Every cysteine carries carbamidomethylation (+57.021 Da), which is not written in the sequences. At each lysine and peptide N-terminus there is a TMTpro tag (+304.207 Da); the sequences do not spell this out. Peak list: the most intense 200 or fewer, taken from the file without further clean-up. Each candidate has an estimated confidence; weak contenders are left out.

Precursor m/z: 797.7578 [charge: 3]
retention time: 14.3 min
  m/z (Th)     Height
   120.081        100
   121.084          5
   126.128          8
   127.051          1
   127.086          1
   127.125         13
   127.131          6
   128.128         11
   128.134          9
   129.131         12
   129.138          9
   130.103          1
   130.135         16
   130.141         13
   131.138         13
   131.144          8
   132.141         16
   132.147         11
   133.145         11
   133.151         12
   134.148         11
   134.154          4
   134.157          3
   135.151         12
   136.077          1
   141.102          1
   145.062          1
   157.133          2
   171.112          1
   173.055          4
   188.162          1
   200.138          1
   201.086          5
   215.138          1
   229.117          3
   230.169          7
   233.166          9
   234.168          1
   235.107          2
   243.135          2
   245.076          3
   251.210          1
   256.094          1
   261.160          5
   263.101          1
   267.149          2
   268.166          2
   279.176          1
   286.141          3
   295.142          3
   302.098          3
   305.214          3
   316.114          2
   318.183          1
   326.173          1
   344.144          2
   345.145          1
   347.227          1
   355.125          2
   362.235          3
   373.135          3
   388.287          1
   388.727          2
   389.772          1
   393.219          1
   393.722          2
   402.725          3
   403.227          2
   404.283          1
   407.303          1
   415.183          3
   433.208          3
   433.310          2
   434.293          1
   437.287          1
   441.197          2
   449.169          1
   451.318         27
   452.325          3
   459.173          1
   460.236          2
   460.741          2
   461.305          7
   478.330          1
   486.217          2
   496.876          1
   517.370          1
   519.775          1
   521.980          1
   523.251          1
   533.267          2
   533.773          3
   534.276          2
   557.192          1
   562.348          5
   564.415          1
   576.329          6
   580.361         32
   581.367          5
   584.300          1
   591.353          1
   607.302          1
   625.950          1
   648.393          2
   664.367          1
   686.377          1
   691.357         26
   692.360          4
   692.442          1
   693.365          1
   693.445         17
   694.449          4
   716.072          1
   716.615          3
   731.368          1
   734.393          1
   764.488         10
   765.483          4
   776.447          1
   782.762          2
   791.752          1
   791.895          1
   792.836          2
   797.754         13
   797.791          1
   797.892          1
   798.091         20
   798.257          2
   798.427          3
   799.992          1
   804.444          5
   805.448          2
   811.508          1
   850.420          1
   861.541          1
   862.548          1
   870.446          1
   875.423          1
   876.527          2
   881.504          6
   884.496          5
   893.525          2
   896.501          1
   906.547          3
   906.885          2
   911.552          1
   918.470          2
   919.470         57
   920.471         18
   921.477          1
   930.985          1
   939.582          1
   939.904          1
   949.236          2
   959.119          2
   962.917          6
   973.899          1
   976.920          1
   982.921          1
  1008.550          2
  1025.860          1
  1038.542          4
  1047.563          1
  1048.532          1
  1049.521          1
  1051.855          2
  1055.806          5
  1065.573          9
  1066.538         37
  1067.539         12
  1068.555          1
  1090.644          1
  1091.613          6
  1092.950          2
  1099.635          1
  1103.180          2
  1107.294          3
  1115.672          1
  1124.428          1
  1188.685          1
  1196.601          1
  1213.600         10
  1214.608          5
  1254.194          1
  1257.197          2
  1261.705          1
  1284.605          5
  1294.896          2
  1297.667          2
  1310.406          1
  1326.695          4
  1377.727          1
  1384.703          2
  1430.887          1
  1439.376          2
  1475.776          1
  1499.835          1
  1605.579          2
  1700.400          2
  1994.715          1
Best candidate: GVDDLDFFIGDEAIEK, probability 99%
Modifications: only the fixed ones
Chemical formula: C96[13C]14H169N19[15N]4O35
Error: +0.6 ppm
Intensity explained: 79%
Cleavages seen: 15 of 15
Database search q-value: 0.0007
Interpreted peaks: immonium F 120.081; immonium F iso1 121.084; tag reporter 126.128; tag reporter 127.125; tag reporter 127.131; tag reporter 128.128; tag reporter 128.134; tag reporter 129.131; tag reporter 129.138; tag reporter 130.135; tag reporter 130.141; tag reporter 131.138; tag reporter 131.144; tag reporter 132.141; tag reporter 132.147; tag reporter 133.145; tag reporter 133.151; tag reporter 134.148; tag reporter 134.154; tag reporter 134.157; tag reporter 135.151; int GD-CO 145.062; int IG 171.112; int GD 173.055; int EA 201.086; int IE-CO 215.138; int DL 229.117; int FI-CO 233.166; int FI-CO iso1 234.168; int DF-CO 235.107; int IE 243.135; int DE 245.076; int FI 261.160; int DF 263.101; int FF-CO 267.149; int IGD 286.141; int FF 295.142; int GDE 302.098; intact tag 305.214; int DEA 316.114; int FIG 318.183; int DDL 344.144; int DDL iso1 345.145; y3++ 347.227; b1 362.235; int GDEA 373.135; int IGDE 415.183; int FIGD 433.208; a2 433.310; y1-NH3 434.293; y1 451.318; y1 iso1 452.325; int DDLD 459.173; b2 461.305; int LDFF 523.251; y2-H2O 562.348; b3 576.329; y2 580.361; y2 iso1 581.367; b4 691.357; b4 iso1 692.360; b4 iso2 693.365; y3 693.445; y3 iso1 694.449; y4 764.488; a5 776.447; parent-H2O+++ 791.752; parent+++ 797.754; parent+++ iso1 798.091; parent+++ iso2 798.427; b5 804.444; b5 iso1 805.448; y5 893.525; b6 919.470; b6 iso1 920.471; b6 iso2 921.477; y6 1008.550; a7 1038.542; y7-H2O 1047.563; b7-H2O 1048.532; y7 1065.573; b7 1066.538; b7 iso1 1067.539; b8 1213.600; b8 iso1 1214.608; b9 1326.695

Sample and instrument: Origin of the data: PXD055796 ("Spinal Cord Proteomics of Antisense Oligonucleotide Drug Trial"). The sample analysed here came from Homo sapiens. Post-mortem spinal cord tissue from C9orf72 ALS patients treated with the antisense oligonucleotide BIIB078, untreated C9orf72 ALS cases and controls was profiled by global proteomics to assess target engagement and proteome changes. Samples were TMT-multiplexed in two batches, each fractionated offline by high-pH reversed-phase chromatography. The sample: run type: fraction series; material: spinal cord tissue; extract: high-pH reversed-phase peptide fraction; fraction: 58. Proteins were subjected to digestion with trypsin. Mass spectrometer Orbitrap Astral, fragmentation HCD.